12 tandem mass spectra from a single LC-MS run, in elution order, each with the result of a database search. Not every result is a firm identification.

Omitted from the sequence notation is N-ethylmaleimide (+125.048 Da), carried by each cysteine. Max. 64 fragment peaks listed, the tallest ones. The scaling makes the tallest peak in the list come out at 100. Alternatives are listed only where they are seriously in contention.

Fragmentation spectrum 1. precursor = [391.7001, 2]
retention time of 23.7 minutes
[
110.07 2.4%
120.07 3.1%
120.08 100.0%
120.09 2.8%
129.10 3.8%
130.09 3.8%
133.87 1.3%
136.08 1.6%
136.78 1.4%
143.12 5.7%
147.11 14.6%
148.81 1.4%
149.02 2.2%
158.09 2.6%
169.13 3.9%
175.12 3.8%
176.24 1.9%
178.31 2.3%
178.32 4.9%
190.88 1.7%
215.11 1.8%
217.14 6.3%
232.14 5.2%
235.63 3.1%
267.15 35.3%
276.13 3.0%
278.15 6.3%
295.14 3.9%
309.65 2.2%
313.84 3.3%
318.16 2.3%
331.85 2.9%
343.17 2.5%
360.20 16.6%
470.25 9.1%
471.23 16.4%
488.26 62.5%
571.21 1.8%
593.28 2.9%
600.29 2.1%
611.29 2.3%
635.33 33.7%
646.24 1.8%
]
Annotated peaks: 175.12 y1 | 360.20 y3 | 488.26 y5 | 635.33 y6 | 318.16 y6^2+ | 295.14 b2 | 158.09 y1-NH3 | 343.17 y3-NH3 | 471.23 y5-NH3 | 309.65 y6-NH3^2+ | 267.15 a2 | 276.13 internal-FAG | 120.08 immonium F
Suggested sequence: FFAGGQR (85%) or something unlisted (15%)

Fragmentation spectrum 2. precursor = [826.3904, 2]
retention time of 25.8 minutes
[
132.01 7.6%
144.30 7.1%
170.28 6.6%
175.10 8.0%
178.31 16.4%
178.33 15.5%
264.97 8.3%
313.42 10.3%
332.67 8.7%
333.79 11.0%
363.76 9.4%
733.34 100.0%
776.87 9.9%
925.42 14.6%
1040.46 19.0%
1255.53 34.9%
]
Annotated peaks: 925.42 y11 | 1040.46 y12 | 1255.53 y14 | 733.34 y16^2+ | 776.87 y17^2+
Suggested sequence: VSPLSQN(deam)GASASSSSGSK (90%)

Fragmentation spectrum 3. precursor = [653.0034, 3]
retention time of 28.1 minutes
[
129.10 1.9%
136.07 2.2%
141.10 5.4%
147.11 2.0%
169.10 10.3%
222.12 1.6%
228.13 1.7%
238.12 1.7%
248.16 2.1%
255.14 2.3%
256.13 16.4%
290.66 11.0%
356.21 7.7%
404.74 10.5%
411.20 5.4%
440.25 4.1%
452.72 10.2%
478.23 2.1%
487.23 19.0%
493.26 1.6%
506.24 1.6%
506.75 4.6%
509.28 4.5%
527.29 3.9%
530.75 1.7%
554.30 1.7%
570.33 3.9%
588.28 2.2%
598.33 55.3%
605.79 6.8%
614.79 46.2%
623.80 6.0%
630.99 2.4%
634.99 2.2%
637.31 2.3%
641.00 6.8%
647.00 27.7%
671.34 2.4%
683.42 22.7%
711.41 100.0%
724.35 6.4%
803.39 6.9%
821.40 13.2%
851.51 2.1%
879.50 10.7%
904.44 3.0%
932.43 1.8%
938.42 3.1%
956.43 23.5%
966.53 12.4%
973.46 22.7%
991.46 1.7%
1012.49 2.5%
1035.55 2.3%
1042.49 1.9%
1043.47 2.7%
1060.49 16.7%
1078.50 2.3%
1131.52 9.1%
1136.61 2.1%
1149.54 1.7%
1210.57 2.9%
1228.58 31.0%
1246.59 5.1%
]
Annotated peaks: 147.11 y1 | 248.16 y2 | 493.26 y5 | 637.31 y7 | 724.35 y8 | 821.40 y9 | 411.20 y9^2+ | 904.44 y10 | 452.72 y10^2+ | 991.46 y11 | 1078.50 y12 | 1149.54 y13 | 1246.59 y14 | 623.80 y14^2+ | 527.29 b5 | 598.33 b6 | 711.41 b7 | 356.21 b7^2+ | 404.74 b8^2+ | 879.50 b9 | 440.25 b9^2+ | 966.53 b10 | 1136.61 b12 | 129.10 y1-H2O | 803.39 y9-H2O | 973.46 y11-H2O | 487.23 y11-H2O^2+ | 1060.49 y12-H2O | 530.75 y12-H2O^2+ | 1131.52 y13-H2O | 1228.58 y14-H2O | 614.79 y14-H2O^2+ | 671.34 y15-H2O^2+ | 509.28 b5-H2O | 255.14 b5-H2O^2+ | 290.66 b6-H2O^2+ | 1035.55 b11-H2O | 570.33 a6 | 683.42 a7 | 851.51 a9 | 647.00 parent-H2O^3+ | 141.10 internal-PA-CO | 169.10 internal-PA | 238.12 internal-PAS-H2O | 256.13 internal-PAS
Suggested sequence: RATPTALPASST(-h2o)PSGSSSATK (85%) or something unlisted (15%)

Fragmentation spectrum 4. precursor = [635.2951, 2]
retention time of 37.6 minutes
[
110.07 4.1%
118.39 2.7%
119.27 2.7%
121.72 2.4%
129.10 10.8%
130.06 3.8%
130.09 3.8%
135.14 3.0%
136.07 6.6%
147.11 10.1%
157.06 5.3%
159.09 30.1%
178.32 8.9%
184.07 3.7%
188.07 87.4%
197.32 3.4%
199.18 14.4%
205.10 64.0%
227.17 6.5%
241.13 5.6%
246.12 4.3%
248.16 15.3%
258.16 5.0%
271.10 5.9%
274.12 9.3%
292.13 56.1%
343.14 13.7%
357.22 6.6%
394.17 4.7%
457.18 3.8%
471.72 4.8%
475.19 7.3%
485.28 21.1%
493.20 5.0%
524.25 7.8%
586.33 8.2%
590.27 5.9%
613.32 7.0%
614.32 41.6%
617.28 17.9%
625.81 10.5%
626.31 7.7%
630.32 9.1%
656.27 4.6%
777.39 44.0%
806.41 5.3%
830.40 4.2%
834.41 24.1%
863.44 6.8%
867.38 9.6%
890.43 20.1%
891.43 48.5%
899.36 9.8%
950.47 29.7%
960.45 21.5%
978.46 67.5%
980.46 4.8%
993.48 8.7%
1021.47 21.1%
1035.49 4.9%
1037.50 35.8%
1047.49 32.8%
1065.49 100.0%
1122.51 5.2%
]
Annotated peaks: 205.10 y1 | 292.13 y2 | 493.20 y5 | 656.27 y6 | 258.16 b2 | 357.22 b3 | 485.28 b4 | 614.32 b5 | 777.39 b6 | 834.41 b7 | 891.43 b8 | 978.46 b9 | 1065.49 b10 | 274.12 y2-H2O | 475.19 y5-H2O | 241.13 b2-NH3 | 960.45 b9-H2O | 1047.49 b10-H2O | 524.25 b10-H2O^2+ | 586.33 a5 | 806.41 a7 | 863.44 a8 | 950.47 a9 | 1037.50 a10 | 136.07 immonium Y | 159.09 immonium W
Suggested sequence: TRVQEYGGSSW (99%)

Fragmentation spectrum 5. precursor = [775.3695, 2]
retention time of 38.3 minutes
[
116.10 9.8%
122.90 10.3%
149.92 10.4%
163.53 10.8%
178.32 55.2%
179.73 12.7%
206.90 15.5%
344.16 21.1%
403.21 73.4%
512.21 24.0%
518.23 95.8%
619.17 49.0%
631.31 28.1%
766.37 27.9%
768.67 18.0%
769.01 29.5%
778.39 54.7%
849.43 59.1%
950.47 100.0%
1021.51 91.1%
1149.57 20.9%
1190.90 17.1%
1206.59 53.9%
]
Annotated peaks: 403.21 y4 | 518.23 y5 | 778.39 y7 | 950.47 y9 | 1021.51 y10 | 1149.57 y11 | 1206.59 y12 | 344.16 b4 | 512.21 b6-NH3 | 766.37 parent-H2O^2+
Suggested sequence: AGNTGQATAFIN(deam)GGNR (99%)

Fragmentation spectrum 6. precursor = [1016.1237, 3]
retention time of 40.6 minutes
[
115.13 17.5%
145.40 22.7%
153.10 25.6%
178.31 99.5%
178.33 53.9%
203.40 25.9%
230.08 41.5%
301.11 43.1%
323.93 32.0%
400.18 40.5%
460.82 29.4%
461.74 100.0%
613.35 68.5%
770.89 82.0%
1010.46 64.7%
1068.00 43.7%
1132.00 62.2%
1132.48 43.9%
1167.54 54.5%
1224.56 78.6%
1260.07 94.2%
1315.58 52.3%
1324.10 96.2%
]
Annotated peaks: 613.35 y5 | 461.74 y8^2+ | 770.89 y14^2+ | 1010.46 y19^2+ | 1068.00 y20^2+ | 1132.00 y21^2+ | 1167.54 y22^2+ | 1224.56 y23^2+ | 1260.07 y24^2+ | 1324.10 y25^2+ | 230.08 b3 | 301.11 b4 | 400.18 b5 | 1315.58 y25-NH3^2+
Suggested sequence: GGDAVQANAQDGSGYN(deam)NANFATPPDGQRPR (75%) or GGDAVQANAQDGSGYNN(deam)ANFATPPDGQRPR (5%) or GGDAVQANAQDGSGYNNAN(deam)FATPPDGQRPR (5%) or something unlisted (15%)
The fragments leave the site open.

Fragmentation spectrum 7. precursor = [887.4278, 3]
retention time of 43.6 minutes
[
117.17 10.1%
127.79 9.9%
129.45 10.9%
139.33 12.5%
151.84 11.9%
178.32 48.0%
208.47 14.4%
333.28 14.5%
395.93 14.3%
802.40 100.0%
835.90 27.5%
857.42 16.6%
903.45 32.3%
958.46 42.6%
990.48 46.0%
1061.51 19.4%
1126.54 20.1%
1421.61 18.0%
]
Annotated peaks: 802.40 y8 | 903.45 y9 | 990.48 y10 | 1061.51 y11 | 958.46 b10 | 1126.54 b12 | 835.90 b18^2+
Suggested sequence: SSRPGSGIN(deam)TPALSESGASTPTGSEVGR (80%) or something unlisted (20%)

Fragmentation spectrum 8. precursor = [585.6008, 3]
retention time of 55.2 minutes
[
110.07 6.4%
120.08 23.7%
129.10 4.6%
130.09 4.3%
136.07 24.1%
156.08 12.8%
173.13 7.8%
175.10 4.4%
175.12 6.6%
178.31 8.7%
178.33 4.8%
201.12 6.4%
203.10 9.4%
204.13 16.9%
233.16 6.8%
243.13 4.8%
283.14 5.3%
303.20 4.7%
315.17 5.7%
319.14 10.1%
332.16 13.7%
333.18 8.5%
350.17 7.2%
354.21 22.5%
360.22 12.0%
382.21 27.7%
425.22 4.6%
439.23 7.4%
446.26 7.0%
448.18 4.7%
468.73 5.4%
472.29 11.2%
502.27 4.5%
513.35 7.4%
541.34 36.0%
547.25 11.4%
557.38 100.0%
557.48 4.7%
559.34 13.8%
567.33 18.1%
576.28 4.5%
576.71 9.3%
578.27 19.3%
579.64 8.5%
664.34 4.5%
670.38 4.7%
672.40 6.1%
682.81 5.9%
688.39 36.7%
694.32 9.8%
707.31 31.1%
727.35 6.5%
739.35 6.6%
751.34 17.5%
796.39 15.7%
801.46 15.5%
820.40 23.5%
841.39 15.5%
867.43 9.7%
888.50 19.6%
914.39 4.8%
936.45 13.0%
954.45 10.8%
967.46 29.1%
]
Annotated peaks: 156.08 y1 | 319.14 y2 | 448.18 y3 | 547.25 y4 | 694.32 y5 | 751.34 y6 | 914.39 y7 | 727.35 b7 | 841.39 b8 | 110.07 immonium H | 120.08 immonium F | 136.07 immonium Y
Suggested sequence: SFQHGGINYGFVEYH (99%)

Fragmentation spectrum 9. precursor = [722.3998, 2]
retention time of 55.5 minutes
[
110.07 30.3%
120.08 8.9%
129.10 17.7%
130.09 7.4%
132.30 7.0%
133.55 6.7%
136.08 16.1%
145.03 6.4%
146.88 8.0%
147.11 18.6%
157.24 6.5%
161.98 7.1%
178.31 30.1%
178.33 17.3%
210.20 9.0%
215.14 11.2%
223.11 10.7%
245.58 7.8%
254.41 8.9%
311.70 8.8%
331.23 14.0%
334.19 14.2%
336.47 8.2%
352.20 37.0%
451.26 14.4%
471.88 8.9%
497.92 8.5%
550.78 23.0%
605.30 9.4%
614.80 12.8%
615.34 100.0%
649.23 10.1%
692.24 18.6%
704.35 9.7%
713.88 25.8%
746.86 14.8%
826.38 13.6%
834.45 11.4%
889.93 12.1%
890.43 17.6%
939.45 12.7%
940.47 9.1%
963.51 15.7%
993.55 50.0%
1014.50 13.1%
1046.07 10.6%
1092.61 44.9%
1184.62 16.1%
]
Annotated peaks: 147.11 y1 | 331.23 y3 | 993.55 y9 | 1092.61 y10 | 615.34 y11^2+ | 215.14 b2 | 352.20 b3 | 451.26 b4 | 1014.50 b9 | 1184.62 b11 | 129.10 y1-H2O | 130.09 y1-NH3 | 334.19 b3-H2O | 940.47 b8-NH3 | 713.88 parent-NH3^2+ | 110.07 immonium H | 136.08 immonium Y
Suggested sequence: LTHVNQYTGVALK (99%)

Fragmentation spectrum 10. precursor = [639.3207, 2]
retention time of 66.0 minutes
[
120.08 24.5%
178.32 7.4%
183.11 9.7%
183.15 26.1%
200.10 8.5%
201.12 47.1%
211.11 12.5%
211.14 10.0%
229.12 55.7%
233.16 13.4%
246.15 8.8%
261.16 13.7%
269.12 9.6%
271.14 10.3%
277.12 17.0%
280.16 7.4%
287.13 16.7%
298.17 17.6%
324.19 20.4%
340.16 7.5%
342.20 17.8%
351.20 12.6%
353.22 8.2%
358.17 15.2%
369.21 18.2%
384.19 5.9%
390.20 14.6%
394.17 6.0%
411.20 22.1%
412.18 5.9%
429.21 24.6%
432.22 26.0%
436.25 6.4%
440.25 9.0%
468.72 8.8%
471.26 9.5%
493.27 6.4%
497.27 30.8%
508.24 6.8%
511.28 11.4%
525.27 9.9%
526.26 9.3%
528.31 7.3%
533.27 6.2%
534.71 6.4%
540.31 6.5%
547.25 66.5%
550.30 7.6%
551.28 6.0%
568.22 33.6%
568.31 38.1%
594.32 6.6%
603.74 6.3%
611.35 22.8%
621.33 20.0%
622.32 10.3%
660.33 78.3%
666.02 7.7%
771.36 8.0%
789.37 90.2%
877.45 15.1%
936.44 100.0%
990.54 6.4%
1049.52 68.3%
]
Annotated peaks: 246.15 y2 | 432.22 y4 | 547.25 y5 | 660.33 y6 | 789.37 y7 | 936.44 y8 | 468.72 y8^2+ | 1049.52 y9 | 525.27 y9^2+ | 229.12 b2 | 342.20 b3 | 358.17 y3-NH3 | 771.36 y7-H2O | 211.11 b2-H2O | 324.19 b3-H2O | 471.26 b4-H2O | 201.12 a2 | 233.16 internal-LF-CO | 261.16 internal-LF | 277.12 internal-FE | 390.20 internal-LFE | 120.08 immonium F
Suggested sequence: EVLFELN(deam)GEAR (99%)

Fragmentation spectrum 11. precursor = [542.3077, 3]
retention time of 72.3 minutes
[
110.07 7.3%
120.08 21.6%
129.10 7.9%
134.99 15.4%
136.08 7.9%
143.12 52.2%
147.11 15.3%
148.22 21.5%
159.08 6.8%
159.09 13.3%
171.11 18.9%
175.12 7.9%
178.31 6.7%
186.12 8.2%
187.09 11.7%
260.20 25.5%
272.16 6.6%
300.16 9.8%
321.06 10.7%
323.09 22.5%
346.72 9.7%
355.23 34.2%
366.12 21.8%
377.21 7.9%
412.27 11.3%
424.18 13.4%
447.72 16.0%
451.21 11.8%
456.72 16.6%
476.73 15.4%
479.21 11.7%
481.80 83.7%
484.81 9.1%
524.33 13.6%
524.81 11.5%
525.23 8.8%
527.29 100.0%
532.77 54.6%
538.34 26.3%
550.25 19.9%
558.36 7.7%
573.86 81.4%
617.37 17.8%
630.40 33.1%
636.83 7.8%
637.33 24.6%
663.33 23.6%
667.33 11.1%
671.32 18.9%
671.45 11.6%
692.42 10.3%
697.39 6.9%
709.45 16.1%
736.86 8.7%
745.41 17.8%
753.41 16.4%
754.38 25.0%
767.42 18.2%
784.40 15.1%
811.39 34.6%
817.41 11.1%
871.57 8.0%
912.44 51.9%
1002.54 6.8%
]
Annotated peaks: 175.12 y1 | 709.45 y6 | 355.23 y6^2+ | 481.80 y9^2+ | 538.34 y10^2+ | 573.86 y11^2+ | 630.40 y12^2+ | 366.12 b2 | 479.21 b3 | 550.25 b4 | 663.33 b5 | 817.41 b7 | 524.33 y4-NH3 | 692.42 y6-NH3 | 346.72 y6-NH3^2+ | 451.21 a3 | 110.07 immonium H
Suggested sequence: CHIALPGVPALRPR (99%)

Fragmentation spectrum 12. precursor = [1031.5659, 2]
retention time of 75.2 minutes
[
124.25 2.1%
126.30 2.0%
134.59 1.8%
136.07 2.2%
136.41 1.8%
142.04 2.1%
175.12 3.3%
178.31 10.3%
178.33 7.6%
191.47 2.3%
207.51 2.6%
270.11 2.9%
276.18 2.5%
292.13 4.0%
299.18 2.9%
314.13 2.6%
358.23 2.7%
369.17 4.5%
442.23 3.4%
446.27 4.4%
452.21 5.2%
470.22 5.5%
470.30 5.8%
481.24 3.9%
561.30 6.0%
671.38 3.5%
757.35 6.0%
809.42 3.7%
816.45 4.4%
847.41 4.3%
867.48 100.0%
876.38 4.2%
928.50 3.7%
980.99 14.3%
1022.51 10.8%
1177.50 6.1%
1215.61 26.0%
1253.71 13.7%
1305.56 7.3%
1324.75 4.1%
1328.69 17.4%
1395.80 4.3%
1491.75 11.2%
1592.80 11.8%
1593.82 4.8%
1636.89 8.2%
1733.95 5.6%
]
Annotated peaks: 175.12 y1 | 446.27 y4 | 561.30 y5 | 816.45 y8 | 1253.71 y12 | 1324.75 y13 | 1395.80 y14 | 1636.89 y17 | 1733.95 y18 | 867.48 y18^2+ | 809.42 b10 | 481.24 internal-PPGSAA
Suggested sequence: AGSLPPGSAAPQLVAAIN(deam)GLTR (90%)

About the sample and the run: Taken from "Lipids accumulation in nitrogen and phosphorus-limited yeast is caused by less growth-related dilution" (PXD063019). The study's record names Yarrowia lipolytica and Rhodotorula toruloides. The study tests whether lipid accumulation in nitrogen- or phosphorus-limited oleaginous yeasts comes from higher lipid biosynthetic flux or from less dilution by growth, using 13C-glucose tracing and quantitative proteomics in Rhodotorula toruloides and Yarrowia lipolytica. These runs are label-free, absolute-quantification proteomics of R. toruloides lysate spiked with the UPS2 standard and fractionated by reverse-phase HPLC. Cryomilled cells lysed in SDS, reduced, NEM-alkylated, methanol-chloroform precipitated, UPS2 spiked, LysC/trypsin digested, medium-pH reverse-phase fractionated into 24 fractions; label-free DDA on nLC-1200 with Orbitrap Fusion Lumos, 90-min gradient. Conditions of this sample: strain: IFO0880; material: cells; method: label-free data-dependent acquisition, Orbitrap Fusion Lumos. Protease: trypsin. Method used for fragmentation: HCD.